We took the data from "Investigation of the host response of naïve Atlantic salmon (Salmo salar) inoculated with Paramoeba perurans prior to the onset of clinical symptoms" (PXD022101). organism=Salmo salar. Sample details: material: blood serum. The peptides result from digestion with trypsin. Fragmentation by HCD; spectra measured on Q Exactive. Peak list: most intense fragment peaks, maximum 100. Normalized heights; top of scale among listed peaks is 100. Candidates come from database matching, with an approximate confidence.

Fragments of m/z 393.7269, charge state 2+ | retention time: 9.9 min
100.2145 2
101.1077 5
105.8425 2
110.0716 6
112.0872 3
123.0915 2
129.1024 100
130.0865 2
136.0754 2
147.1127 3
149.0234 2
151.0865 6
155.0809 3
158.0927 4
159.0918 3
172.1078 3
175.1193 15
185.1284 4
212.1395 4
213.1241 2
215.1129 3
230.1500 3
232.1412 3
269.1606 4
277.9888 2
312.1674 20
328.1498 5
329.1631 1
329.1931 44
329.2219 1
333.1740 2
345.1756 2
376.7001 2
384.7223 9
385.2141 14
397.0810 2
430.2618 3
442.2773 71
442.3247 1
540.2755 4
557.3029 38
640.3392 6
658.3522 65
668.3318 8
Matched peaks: 175.1193 -> y(1) | 232.1412 -> y(2) | 329.1931 -> y(3) | 442.2773 -> y(4) | 557.3029 -> y(5) | 658.3522 -> y(6) | 230.1500 -> b(2) | 345.1756 -> b(3) | 158.0927 -> y(1)-NH3 | 215.1129 -> y(2)-NH3 | 312.1674 -> y(3)-NH3 | 540.2755 -> y(5)-NH3 | 640.3392 -> y(6)-H2O | 212.1395 -> b(2)-H2O | 213.1241 -> b(2)-NH3 | 328.1498 -> b(3)-NH3 | 101.1077 -> a(1) | 384.7223 -> precursor-H2O++ | 385.2141 -> precursor-NH3++ | 155.0809 -> internal PG | 112.0872 -> imm. R-NH3
Hits:
  KTDIPGR	high
Calculated mass: 785.4396 Da
Matched intensity: 66%
Backbone bonds with an ion: 6 of 6
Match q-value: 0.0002
Precursor neutral mass: 785.439 Da
Stretches of unproven order: none